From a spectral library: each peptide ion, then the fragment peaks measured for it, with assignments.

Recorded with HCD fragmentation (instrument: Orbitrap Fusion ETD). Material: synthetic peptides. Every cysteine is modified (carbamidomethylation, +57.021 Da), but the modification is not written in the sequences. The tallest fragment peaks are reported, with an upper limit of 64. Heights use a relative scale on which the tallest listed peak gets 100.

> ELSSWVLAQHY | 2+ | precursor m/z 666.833
110.071 / 29% <H immonium>
120.081 / 32%
129.065 / 9%
129.102 / 13%
136.076 / 16% <Y immonium>
143.118 / 8%
147.113 / 9%
147.406 / 6%
159.091 / 33% <W immonium>
173.128 / 7% <int(LS-CO)>
175.118 / 11%
183.149 / 11%
185.128 / 6% <int(LA)>
197.128 / 26%
201.123 / 11% <int(LS)>
203.084 / 7%
211.144 / 8%
215.139 / 100% <a(2)>
225.122 / 19% <b(2)-H2O>
243.134 / 30% <b(2)>
246.123 / 9% <int(SW-CO)>
249.098 / 7%
274.119 / 10% <int(SW)>
279.082 / 29%
294.144 / 4%
312.155 / 16% <b(3)-H2O>
319.139 / 75% <y(2)>
336.103 / 31%
337.161 / 10% <int(AQH)>
343.140 / 8% <int(SSW-H2O)>
361.150 / 11% <int(SSW)>
363.166 / 11%
366.176 / 7%
381.176 / 14%
399.184 / 13% <b(4)-H2O>
421.191 / 22%
429.192 / 10% <y(3)-H2O>
430.169 / 13% <y(3)-NH3>
447.198 / 14% <y(3)>
449.187 / 24%
450.246 / 12% <int(LAQH)>
460.221 / 8% <int(SSWV)>
479.262 / 7%
518.234 / 58% <y(4)>
536.222 / 12%
539.260 / 4%
549.311 / 9%
557.275 / 8%
567.253 / 30%
585.260 / 17% <b(5)-H2O>
603.298 / 7%
631.319 / 84% <y(5)>
648.336 / 4%
649.312 / 10%
657.838 / 7%
684.339 / 10% <b(6)-H2O>
730.387 / 75% <y(6)>
888.476 / 9%
909.453 / 7%
916.466 / 36% <y(7)>
1003.501 / 23% <y(8)>
1054.516 / 4%
1072.533 / 7%
1090.531 / 58% <y(9)>
Estimated confidence: 0.99